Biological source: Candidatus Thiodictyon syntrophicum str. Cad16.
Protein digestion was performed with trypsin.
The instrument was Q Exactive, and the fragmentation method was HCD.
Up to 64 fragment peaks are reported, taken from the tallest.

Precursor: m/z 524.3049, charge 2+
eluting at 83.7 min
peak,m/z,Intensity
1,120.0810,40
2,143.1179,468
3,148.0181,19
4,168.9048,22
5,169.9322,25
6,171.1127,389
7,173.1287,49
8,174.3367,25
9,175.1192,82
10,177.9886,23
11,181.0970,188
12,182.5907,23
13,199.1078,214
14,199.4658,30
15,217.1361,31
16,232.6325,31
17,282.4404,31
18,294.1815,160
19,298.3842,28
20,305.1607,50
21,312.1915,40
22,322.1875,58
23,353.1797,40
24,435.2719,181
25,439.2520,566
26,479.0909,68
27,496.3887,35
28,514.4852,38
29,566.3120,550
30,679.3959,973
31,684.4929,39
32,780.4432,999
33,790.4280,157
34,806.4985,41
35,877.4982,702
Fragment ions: y1 at 175.1192, y2 at 322.1875, y3 at 435.2719, y4 at 566.3120, y5 at 679.3959, y6 at 780.4432, y7 at 877.4982, y7++ at 439.2520, b2 at 171.1127, y2-NH3 at 305.1607, a2 at 143.1179, internal-PT-H2O at 181.0970, internal-PT at 199.1078, internal-IPT-H2O at 294.1815, internal-IPT at 312.1915, Imm-F at 120.0810
Top candidate: GIPTLMLFR
P(correct): 0.99
PTMs: none
Calculated mass: 1046.5947 Da
Precursor mass error: +0.5 ppm
Share of listed intensity explained: 88%
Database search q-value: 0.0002
Protein match: Thioredoxin (THSYN_13120, A0A2K8U876)
Protein positions: 75-83